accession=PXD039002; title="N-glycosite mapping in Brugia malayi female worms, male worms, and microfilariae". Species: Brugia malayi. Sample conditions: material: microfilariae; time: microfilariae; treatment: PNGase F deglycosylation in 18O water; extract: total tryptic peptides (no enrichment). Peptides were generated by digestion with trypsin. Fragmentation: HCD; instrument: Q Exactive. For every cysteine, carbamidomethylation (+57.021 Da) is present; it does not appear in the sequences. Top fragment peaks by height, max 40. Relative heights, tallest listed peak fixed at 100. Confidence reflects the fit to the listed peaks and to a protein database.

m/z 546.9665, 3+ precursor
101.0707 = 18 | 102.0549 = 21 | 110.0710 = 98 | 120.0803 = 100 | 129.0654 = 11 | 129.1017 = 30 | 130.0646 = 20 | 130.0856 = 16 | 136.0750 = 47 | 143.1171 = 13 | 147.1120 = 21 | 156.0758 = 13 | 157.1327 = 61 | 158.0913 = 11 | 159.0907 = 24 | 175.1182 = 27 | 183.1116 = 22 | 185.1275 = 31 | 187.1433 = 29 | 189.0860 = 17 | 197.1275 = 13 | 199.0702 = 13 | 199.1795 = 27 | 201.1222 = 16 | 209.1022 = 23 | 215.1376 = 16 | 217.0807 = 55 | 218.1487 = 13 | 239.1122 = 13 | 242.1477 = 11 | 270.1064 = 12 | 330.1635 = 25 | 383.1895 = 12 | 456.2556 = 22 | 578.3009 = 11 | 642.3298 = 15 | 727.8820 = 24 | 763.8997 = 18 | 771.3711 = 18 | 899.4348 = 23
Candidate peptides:
- LASEILLQEWTHAK | 0.99
PTMs: none | Formula: C75H119N19O22 | Error: -0.0 ppm | Bond coverage: 7 of 13 | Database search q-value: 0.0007 | Measured neutral mass: 1637.878 Da
Peak annotations:
147.1120  y(1)
218.1487  y(2)
456.2556  y(4)
642.3298  y(5)
771.3711  y(6)
899.4348  y(7)
727.8820  y(12)^2+
185.1275  b(2)
129.1017  y(1)-H2O
130.0856  y(1)-NH3
201.1222  y(2)-NH3
383.1895  b(4)-H2O
157.1327  a(2)
330.1635  int(SEI)
101.0707  Q immonium
102.0549  E immonium
110.0710  H immonium
159.0907  W immonium